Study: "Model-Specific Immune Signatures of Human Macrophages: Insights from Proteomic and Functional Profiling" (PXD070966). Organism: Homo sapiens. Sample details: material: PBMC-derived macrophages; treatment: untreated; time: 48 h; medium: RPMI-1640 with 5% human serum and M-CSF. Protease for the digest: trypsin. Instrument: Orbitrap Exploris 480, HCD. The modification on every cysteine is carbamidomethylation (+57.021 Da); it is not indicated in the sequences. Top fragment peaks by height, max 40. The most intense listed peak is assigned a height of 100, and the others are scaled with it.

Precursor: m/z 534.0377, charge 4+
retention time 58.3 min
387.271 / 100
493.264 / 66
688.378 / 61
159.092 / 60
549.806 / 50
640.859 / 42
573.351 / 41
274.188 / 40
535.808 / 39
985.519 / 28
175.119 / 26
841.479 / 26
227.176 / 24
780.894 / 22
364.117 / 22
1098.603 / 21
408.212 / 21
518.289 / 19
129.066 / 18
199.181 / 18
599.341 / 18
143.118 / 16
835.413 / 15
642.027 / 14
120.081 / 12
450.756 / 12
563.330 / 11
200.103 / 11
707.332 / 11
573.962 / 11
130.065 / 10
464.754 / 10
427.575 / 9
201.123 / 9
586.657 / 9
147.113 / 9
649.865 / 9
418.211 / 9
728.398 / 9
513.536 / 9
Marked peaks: 387.271 = y3+, 493.264 = b10++, 688.378 = y5+, 159.092 = imm W, 549.806 = b11++, 640.859 = b13-H2O++, 573.351 = y4+, 274.188 = y2+, 985.519 = b10+, 175.119 = y1+, 780.894 = b15++, 364.117 = internal TM(+15.99)D, 1098.603 = b11+, 408.212 = b8++, 129.066 = b2+, 599.341 = b12++, 835.413 = y6+, 563.330 = b6+, 200.103 = b3+, 464.754 = b9++, 201.123 = internal VT, 649.865 = b13++, 418.211 = y6++
Match: GAALHLHDIGIVTM(+15.99)DWLVR [99%]
Theoretical neutral mass: 2132.1201 Da; Error: +0.8 ppm; Matched intensity: 73%; Backbone bonds with an ion: 14 of 18; Source protein: Adenosine deaminase 2 (ADA2, Q9NZK5); Species: Homo sapiens; Precursor neutral mass: 2132.122 Da